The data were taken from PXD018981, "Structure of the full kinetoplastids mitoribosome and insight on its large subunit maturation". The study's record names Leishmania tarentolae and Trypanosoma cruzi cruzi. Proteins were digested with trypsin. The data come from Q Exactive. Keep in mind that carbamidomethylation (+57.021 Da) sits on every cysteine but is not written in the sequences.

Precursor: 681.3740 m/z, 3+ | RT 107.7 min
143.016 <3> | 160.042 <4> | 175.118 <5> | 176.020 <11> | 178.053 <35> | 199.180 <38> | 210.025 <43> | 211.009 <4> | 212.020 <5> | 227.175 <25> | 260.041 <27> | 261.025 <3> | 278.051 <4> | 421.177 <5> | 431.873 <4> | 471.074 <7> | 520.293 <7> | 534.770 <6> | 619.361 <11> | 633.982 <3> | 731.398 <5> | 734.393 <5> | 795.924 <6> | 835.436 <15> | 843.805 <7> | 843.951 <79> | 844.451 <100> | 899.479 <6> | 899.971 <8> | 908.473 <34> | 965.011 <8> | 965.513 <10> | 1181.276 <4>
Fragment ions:
| m/z | ion |
|---|---|
| 175.118 | y1 |
| 199.180 | a2 |
| 227.175 | b2 |
| 520.293 | y4 |
| 619.361 | y5 |
| 731.398 | y13++ |
| 734.393 | y6 |
| 835.436 | y7 |
| 843.951 | y15++ |
| 844.451 | y15++ iso1 |
| 908.473 | y16++ |
| 965.011 | y17++ |
| 965.513 | y17++ iso1 |
Matches:
* LLEPQLRSQAATDVLMTR - 99%
PTMs: none
Chemical formula: C87H152N26O28S
Theoretical neutral mass: 2041.0990 Da
Mass error: +0.6 ppm
Explained intensity: 64%
Bond coverage: 9 of 17
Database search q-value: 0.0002